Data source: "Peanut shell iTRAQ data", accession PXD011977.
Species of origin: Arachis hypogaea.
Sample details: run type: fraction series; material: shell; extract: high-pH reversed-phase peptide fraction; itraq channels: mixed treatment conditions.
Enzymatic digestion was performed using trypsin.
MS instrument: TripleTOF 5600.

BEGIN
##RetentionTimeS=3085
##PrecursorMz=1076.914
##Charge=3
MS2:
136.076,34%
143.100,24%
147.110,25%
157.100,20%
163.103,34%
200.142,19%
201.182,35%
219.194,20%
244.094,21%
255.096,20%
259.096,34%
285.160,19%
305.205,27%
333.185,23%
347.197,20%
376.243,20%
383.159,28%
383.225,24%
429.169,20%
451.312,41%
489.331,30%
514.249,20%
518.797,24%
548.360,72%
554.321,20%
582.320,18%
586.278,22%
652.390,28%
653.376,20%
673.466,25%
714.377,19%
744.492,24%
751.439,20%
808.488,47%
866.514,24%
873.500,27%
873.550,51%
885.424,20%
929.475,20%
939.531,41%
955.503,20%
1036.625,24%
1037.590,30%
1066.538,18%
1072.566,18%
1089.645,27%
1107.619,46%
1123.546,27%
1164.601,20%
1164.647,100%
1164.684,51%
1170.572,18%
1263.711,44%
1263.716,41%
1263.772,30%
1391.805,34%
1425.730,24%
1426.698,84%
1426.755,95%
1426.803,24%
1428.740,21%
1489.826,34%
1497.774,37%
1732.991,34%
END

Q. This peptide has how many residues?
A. Length: 25 residues.

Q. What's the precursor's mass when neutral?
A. Taking the proton mass 1.00728 off the m/z and then multiplying by 3 gives 3227.720 Da.

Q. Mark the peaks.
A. 451.312 is y1; 652.390 is y3; 751.439 is y4; 808.488 is y5; 939.531 is y6; 1426.755 is y10; 1497.774 is y11; 376.243 is b1; 489.331 is b2; 673.466 is b4; 744.492 is b5; 873.550 is b6; 1036.625 is b7; 1107.619 is b8; 1164.647 is b9; 1263.716 is b10; 1391.805 is b11; 1089.645 is b8-H2O; 285.160 is internal-GVQ; 136.076 is immonium Y

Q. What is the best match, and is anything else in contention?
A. [+304.2054]-ALIAAEYAGVQVQLAPNFEMGVSNK[+304.2054] - 99%